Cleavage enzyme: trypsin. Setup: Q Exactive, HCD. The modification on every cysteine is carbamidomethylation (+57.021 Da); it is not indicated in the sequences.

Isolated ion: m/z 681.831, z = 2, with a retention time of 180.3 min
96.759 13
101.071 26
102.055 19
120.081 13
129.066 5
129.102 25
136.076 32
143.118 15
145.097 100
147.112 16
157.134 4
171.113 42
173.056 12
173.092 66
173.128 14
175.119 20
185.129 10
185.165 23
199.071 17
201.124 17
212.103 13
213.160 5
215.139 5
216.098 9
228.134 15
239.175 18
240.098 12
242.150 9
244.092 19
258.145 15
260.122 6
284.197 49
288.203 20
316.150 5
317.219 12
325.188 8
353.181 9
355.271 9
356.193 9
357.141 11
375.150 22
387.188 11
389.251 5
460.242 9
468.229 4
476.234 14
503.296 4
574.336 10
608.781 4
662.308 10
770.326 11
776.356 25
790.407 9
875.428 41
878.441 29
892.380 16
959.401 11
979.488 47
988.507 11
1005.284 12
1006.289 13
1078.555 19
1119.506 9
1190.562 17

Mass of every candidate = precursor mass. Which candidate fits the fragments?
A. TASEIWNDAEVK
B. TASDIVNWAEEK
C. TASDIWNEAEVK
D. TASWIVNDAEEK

Option B.

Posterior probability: 0.99
Peak annotations: [(102.055, "immonium E"), (129.102, "y1-H2O"), (145.097, "a2"), (147.112, "y1"), (173.092, "b2"), (258.145, "y2-H2O"), (260.122, "b3"), (316.150, "SDI internal"), (357.141, "b4-H2O"), (375.150, "b4"), (387.188, "y3-H2O"), (476.234, "y4"), (662.308, "y5"), (776.356, "y6"), (875.428, "y7"), (988.507, "y8"), (1190.562, "y10")]